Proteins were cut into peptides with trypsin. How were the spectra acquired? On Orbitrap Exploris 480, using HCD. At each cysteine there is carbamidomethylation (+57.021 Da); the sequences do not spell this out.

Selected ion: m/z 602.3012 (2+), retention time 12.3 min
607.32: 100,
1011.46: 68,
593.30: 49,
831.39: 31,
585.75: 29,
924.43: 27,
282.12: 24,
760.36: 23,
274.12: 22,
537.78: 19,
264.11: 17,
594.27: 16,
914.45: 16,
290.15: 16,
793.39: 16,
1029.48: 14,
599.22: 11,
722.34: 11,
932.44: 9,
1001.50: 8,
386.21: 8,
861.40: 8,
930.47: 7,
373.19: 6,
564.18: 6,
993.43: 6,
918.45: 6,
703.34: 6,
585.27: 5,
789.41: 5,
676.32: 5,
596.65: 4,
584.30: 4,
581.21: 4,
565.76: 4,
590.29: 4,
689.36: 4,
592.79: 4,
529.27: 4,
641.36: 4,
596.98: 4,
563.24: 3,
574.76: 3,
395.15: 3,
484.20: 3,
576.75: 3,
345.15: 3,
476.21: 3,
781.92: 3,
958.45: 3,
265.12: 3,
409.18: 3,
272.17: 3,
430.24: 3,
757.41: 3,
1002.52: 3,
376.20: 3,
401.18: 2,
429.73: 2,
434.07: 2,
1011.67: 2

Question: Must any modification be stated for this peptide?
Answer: Nope.

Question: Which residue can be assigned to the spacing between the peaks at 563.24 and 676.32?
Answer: Delta = 113.08; match: leucine or isoleucine (L/I) (residue mass 113.08).

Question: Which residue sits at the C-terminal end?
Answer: Arginine [R].

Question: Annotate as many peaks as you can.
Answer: b9-H2O = 1011.46, precursor-H2O 2+ = 593.30, y5 2+ = 282.12, y9 2+ = 537.78, b8 = 914.45, y2 = 290.15, b9 = 1029.48, y8 = 918.45, y7 = 789.41, y6 = 676.32, y9-NH3 2+ = 529.27, b5 = 641.36, y5 = 563.24, y4 = 476.21, y3-H2O = 401.18

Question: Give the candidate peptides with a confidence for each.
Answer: ERELLSGEDR
Posterior probability: 0.99
Could also be: none in contention
Likely co-fragmented peptide: GHSMADPATYR (2+, m/z 603.27): b5 = 484.20, b6 = 599.22, y5 = 607.32, y6 = 722.34, y7 = 793.39, y8 = 924.43